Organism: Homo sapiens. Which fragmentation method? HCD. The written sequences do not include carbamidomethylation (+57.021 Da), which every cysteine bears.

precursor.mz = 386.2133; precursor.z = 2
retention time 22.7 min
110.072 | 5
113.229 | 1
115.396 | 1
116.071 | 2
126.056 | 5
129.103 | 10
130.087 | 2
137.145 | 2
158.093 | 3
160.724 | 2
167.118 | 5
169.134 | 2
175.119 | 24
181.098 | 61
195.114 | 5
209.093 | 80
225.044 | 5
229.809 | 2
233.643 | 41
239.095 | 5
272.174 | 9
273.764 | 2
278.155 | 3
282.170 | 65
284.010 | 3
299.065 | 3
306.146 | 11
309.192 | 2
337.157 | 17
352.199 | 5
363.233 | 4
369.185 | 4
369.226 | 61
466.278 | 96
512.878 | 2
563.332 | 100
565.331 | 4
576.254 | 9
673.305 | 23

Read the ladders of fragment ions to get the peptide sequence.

The precursor ion at m/z 386.2133 carries charge 2+, so its neutral mass is 770.412 Da.

Here is the y series, read from the C-terminus and starting from water plus a proton (19.018):
y1 175.119: +156.101 = R
y2 272.174: +97.055 = P
y3 369.226: +97.052 = P
y4 466.278: +97.052 = P
y5 563.332: +97.054 = P
Difference between MH+ and the last y ion: 208.09 = possibly A + H (order not shown)

b ladder (N-terminus first), start = proton (1.007):
b2 209.093: +208.086 = possibly A + H (order not shown)
b3 306.146: +97.053 = P

These singly charged ions give only part of the sequence: [208.086 Da]PPPPR.

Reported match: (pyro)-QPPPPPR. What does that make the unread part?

- (pyro)-QP: calculated 208.085, observed 208.086
Peptide mass: 770.408 Da (calculated).

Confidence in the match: 0.99
Ion assignments: y1-NH3 158.09 | PP-CO internal 167.12 | y1 175.12 | a2 181.10 | PP internal 195.11 | b2 209.09 | y4++ 233.64 | y2 272.17 | y5++ 282.17 | b3 306.15 | y3-NH3 352.20 | y3 369.23 | y4 466.28 | y5 563.33